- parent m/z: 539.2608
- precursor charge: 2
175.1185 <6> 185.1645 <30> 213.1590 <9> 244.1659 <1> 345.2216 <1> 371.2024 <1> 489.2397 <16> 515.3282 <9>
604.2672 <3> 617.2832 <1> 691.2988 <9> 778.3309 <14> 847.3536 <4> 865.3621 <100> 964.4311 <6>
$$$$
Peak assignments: 175.1185 is y1 +R | 489.2397 is y4 +ANE | 604.2672 is y5 +D | 691.2988 is y6 +S | 778.3309 is y7 +S | 865.3621 is y8 +S | 964.4311 is y9 +V | 213.1590 is b2 +LV | 847.3536 is y8-H2O | 185.1645 is a2
Peptide matches:
1. LVSSSDANER (0.99)
Mods: none | Explained intensity: 94% | Cleavages seen: 7 of 9 | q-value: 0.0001 | Protein match: Serine/threonine-protein kinase mTOR (MTOR, P42345) | Location: 74-83 | Species: Homo sapiens | Precursor neutral mass: 1076.507 Da

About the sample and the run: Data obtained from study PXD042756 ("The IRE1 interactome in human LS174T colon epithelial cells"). Sample origin: Homo sapiens. The sample: strain: LS174T; material: colon epithelial cell line. Enzyme used for proteolysis: trypsin. Instrument used: Q Exactive. Fragment m/z values are singly charged equivalents where a charge could be assigned, and as recorded otherwise.